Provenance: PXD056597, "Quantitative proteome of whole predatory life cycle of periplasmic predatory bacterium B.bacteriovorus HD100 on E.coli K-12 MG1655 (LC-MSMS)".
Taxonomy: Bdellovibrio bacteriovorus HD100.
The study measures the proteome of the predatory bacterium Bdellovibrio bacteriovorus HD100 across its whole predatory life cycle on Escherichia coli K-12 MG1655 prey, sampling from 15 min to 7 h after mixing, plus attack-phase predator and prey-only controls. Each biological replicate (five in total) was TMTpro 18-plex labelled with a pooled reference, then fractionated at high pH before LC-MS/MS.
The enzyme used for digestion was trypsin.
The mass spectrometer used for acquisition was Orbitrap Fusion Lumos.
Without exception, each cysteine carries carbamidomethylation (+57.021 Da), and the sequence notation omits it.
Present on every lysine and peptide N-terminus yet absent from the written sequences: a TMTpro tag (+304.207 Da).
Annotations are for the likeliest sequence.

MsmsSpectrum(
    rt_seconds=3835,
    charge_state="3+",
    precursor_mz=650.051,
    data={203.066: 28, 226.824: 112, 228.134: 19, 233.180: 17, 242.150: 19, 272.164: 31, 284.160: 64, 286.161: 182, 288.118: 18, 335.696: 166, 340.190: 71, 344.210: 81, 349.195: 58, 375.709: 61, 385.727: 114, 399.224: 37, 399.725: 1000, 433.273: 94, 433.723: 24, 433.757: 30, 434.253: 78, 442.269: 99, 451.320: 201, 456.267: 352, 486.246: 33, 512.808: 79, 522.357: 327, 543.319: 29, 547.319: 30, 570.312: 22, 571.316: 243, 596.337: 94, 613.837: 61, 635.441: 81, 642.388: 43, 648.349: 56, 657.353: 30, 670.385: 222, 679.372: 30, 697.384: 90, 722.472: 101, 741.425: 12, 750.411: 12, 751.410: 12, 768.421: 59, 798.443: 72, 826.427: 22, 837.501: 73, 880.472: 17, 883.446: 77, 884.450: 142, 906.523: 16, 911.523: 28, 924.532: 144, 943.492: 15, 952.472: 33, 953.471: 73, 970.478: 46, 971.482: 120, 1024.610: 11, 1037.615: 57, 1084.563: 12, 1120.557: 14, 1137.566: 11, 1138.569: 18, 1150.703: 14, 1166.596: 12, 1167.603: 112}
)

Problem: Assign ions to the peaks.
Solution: 451.32 y1 +K, 522.36 y2 +A, 635.44 y3 +L, 722.47 y4 +S, 837.50 y5 +D, 924.53 y6 +S, 1037.62 y7 +L, 1150.70 y8 +L, 434.25 b1 +E, 571.32 b2 +H, 286.16 b2(2+), 670.39 b3 +V, 335.70 b3(2+), 798.44 b4 +Q, 399.73 b4(2+), 911.52 b5 +L, 456.27 b5(2+), 1024.61 b6 +L, 512.81 b6(2+), 613.84 b8(2+) +SD, 657.35 b9(2+) +S, 906.52 y6-H2O, 547.32 b7-H2O(2+), 648.35 b9-H2O(2+), 543.32 a2, 642.39 a3, 203.07 internal-SD, 228.13 internal-VQ, 242.15 internal-QL, 442.27 internal-QLLS

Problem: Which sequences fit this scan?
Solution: {"EHVQLLSDSLAK": "99%"}

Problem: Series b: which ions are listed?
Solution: b1, b2, b3, b4, b5, b6, b8 and b9.

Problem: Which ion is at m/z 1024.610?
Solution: Peak m/z 1024.610 -> b6: the first 6 residues (EHVQLL), charge 1+.

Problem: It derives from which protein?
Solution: Uncharacterized protein (Bd0885, Q6MPG9), residues 16 to 27.